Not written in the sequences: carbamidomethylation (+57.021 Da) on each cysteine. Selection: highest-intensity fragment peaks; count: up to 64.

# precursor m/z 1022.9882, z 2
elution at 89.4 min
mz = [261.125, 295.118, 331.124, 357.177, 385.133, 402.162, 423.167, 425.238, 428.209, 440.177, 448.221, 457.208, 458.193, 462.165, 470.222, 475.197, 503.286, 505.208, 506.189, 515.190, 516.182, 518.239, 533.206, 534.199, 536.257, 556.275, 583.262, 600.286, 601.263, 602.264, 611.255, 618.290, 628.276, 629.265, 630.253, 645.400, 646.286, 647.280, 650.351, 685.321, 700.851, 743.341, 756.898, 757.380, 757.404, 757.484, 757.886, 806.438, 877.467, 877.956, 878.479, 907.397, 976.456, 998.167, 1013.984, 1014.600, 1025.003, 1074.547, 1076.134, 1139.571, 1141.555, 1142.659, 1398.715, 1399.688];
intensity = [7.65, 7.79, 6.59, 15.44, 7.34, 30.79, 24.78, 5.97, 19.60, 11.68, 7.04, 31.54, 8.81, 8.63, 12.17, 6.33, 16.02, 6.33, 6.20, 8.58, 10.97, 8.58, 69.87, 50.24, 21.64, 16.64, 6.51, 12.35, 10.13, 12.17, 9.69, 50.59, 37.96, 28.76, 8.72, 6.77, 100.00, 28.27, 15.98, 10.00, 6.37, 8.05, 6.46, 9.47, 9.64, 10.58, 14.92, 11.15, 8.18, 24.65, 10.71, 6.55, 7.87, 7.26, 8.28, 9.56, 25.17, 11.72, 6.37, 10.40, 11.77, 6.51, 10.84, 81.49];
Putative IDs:
* ATNDMIPYFN[Deamidated]AGVFLENK (confidence 98%)
Modifications: deamidation on N10
Calculated monoisotopic mass: 2043.9612 Da
Precursor error: +0.3 ppm
Bonds covered: 9 of 17
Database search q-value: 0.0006
Order taken from the database: A1-D4, F9-N10, G12-V13, L15-K18
Peak identities: y4 at 503.286 | y5 at 650.351 | y7 at 806.438 | y8 at 877.467 | y10 at 1139.571 | y12 at 1399.688 | y13²⁺ at 756.898 | b4 at 402.162 | b5 at 533.206 | b6 at 646.286 | b7 at 743.341 | b4-NH3 at 385.133 | b5-H2O at 515.190 | b5-NH3 at 516.182 | b6-H2O at 628.276 | b6-NH3 at 629.265 | a5 at 505.208 | a6 at 618.290 | parent-H2O²⁺ at 1013.984 | internal PY at 261.125 | internal TND at 331.124 | internal LEN at 357.177 | internal DMIP at 457.208 | internal TNDM at 462.165 | y13²⁺+i at 757.404

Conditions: Biological source: Adineta vaga. The protease here was trypsin. MS/MS acquired on timsTOF Pro.